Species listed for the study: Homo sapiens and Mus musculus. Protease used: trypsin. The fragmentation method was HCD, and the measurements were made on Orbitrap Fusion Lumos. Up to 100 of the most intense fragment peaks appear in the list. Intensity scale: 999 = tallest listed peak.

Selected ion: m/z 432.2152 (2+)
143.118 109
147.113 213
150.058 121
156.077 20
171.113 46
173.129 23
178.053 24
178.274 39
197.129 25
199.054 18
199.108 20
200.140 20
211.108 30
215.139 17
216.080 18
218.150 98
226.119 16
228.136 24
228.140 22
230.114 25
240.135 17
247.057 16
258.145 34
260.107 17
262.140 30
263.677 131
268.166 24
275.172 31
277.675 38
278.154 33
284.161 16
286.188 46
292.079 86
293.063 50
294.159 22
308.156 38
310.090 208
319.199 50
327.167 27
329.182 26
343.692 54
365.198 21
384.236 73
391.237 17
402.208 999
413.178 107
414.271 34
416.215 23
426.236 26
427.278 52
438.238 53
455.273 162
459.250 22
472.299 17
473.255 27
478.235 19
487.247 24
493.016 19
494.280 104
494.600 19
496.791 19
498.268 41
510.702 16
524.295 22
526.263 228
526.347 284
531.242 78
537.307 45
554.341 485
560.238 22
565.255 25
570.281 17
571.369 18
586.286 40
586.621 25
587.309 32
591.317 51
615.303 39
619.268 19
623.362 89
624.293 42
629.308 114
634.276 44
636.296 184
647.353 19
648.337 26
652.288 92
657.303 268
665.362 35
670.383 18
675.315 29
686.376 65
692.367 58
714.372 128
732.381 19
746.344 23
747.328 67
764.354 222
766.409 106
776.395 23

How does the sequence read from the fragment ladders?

Neutral mass 862.416 Da (precursor m/z 432.2152, 2+).

The y series is read from the C-terminus and starts from water plus a proton (19.018):
y1 150.058: +131.040 = M
y2 310.090: +160.032 = C(+57.02)
y? 636.296: +326.206 = a gap of unknown composition
y? 764.354: +128.058 = Q
From the last y ion to the whole peptide (MH+): 99.07 = V

b series, N-terminal residue first, counted from a proton (1.007):
b2 228.136: +227.129 = a mass that would fit A + R, or L/I + N, or Q + V
b3 384.236: +156.100 = R
b4 455.273: +71.037 = A
b5 554.341: +99.068 = V
b6 714.372: +160.031 = C(+57.02)
Difference between MH+ less water and the last b ion: 131.04 = M

Assigned peptide VQRAVC[+57.0215]M, theoretical mass 862.415 Da.

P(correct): 0.99
Peak assignments: b5 554.341, a5 526.347, y6 764.354, y2 310.090, y5 636.296, b4 455.273, b6 714.372, y1 150.058, y2-H2O 292.079, b3 384.236, y6-NH3 747.328, a6 686.376, a4 427.278, b5^2 277.675, b2-NH3 211.108, int(RAVC[+57.0215]) 487.247, b2 228.136, b4^2 228.140, a2 200.140, y5-NH3 619.268